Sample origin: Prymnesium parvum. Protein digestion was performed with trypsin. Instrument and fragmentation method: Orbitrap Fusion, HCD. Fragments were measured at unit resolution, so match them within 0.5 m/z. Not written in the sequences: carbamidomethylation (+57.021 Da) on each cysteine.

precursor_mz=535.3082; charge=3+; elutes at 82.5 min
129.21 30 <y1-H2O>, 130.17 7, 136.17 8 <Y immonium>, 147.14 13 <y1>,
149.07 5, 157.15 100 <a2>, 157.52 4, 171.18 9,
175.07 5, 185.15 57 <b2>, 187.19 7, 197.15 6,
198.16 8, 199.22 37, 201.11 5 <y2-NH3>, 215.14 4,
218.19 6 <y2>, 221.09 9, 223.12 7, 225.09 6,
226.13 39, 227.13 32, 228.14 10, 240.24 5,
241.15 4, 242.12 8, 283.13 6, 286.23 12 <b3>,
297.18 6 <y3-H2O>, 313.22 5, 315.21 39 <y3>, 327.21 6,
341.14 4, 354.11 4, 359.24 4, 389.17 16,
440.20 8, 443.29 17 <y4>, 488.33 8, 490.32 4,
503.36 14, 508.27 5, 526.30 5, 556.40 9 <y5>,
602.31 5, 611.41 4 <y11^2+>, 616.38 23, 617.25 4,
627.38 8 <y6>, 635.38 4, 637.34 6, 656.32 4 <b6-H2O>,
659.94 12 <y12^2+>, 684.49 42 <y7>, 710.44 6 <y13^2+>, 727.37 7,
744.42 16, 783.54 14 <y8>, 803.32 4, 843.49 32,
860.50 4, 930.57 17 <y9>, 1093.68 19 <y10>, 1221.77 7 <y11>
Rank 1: AITPQYFVGAIKPAK [0.99]
Cleavages seen: 13 of 14
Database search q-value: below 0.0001
Protein match: Methyltransferase type 11 domain-containing protein (AB1Y20_001905, A0AB34J6E6)
Location: 536-550
Order not fixed by the main ion series: A1-I2